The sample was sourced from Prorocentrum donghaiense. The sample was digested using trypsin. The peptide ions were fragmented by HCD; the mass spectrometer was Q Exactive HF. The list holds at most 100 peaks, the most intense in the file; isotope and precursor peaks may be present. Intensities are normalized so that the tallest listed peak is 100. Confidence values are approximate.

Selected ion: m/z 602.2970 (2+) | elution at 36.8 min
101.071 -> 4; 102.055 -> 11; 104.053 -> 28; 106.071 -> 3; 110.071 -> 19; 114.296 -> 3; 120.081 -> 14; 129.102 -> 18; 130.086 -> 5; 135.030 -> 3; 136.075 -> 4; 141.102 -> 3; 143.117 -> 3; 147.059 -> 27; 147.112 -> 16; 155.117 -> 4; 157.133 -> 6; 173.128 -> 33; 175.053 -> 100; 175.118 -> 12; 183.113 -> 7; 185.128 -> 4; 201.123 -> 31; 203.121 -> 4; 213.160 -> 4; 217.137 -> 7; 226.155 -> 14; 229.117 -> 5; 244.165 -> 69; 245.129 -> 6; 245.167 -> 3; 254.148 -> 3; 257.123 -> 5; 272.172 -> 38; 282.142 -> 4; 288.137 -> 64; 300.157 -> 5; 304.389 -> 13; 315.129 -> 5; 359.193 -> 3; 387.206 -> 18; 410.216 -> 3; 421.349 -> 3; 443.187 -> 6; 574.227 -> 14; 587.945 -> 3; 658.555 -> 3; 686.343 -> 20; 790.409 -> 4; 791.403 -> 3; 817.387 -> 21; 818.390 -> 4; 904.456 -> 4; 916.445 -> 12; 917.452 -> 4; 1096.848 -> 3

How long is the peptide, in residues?
11 residues in total.

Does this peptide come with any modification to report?
Yes, the peptide is modified: carbamylation on the N-terminus.

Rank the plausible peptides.
(+43.01)-MIVMGAQADPK [strong, 90%]

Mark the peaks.
imm(Q) 101.071, imm(M) 104.053, y1-18 129.102, y1-17 130.086, a1 147.059, y1 147.112, b1 175.053, IV internal 213.160, y2-18 226.155, y2 244.165, y2 13C 245.167, GAQ internal 257.123, b2 288.137, QAD internal 315.129, y3 359.193, b3 387.206, y7 686.343, y8 817.387, y8 13C 818.390, y9 916.445, y9 13C 917.452

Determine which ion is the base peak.
m/z 175.053 is assigned as b1, that is, the first residue (M), charge 1+.

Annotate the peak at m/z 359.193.
The identity of the m/z 359.193 peak is y3: the last 3 residues (DPK), charge 1+.

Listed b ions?
b1, b2 and b3.